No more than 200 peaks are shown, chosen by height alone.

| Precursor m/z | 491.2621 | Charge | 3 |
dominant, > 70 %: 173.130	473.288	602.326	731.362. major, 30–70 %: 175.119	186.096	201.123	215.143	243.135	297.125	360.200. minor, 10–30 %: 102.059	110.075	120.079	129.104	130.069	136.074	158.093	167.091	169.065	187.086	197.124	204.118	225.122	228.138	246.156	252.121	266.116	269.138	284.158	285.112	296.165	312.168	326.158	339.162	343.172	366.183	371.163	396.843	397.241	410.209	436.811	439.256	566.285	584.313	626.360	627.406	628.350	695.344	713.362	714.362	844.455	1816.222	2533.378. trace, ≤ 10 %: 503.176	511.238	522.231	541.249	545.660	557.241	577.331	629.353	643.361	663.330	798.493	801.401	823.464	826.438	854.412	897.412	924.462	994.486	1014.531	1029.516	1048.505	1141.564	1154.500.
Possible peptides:
- SLLEGQLEELNAR (prob. 99%)
Modifications: none
Elemental formula: C62H106N18O23
Mass error: -2.3 ppm
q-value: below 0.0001
Protein match: Cell wall synthesis protein Wag31 (Cgl2150, Q8NNN8)
Position in protein: 340-352
Order not shown by the fragments: S1-L2, L3-E4, G5-Q6
Fragment annotation:
158.09: y1-NH3
173.13: a2
175.12: y1
201.12: b2
225.12: int. LE-H2O
243.14: int. LE
246.16: y2
343.17: y3-NH3
360.20: y3
366.18: y6(2+)
473.29: y4
584.31: y5-H2O
602.33: y5
713.36: y6-H2O
731.36: y6
826.44: y7-H2O
844.46: y7
1029.52: y9
1141.56: y10-NH3

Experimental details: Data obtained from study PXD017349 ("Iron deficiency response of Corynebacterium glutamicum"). The origin of the sample is Corynebacterium glutamicum ATCC 13032. Experimental condition: strain: ATCC 13032; genotype: wild type; material: cells; medium: glucose minimal medium; time: late exponential phase; treatment: regular iron; dose: 36 µM iron. The digestion used trypsin. Run on TripleTOF 6600.